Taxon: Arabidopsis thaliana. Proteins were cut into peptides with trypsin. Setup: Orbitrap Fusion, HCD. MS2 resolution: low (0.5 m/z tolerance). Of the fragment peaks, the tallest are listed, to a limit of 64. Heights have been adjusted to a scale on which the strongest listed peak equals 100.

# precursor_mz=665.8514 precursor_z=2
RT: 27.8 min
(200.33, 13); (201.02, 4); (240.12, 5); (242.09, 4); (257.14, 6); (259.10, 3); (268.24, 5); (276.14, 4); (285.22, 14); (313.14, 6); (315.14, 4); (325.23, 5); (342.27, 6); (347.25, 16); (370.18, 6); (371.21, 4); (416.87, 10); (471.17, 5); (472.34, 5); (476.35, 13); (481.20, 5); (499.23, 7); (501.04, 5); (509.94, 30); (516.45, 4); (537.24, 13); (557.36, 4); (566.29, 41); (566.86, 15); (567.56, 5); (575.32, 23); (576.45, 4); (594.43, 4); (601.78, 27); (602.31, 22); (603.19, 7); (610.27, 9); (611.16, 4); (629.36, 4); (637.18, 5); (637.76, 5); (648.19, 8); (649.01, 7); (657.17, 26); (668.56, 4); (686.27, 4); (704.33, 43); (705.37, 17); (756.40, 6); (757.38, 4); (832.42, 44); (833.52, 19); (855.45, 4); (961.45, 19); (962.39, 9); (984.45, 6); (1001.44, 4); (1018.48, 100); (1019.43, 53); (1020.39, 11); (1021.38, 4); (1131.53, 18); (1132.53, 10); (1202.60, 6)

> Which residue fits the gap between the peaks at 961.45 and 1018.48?
Peak-to-peak difference 57.03; matches glycine (G), residue mass 57.02.

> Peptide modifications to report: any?
None.

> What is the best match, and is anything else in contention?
{"GAALGEKEVEATR": "firm"}

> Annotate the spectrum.
276.14,y2 +TR
347.25,y3 +A
476.35,y4 +E
575.32,y5 +V
704.33,y6 +E
832.42,y7 +K
416.87,y7^2
961.45,y8 +E
1018.48,y9 +G
509.94,y9^2
1131.53,y10 +L
566.29,y10^2
1202.60,y11 +A
601.78,y11^2
313.14,b4
370.18,b5 +G
499.23,b6 +E
756.40,b8 +KE
855.45,b9 +V
984.45,b10 +E
259.10,y2-NH3
686.27,y6-H2O
1001.44,y9-NH3
610.27,b7-NH3
285.22,a4
342.27,a5
576.45,y5 isotope
611.16,b7-NH3 isotope
705.37,y6 isotope
757.38,b8 isotope
833.52,y7 isotope
962.39,y8 isotope
1019.43,y9 isotope
1132.53,y10 isotope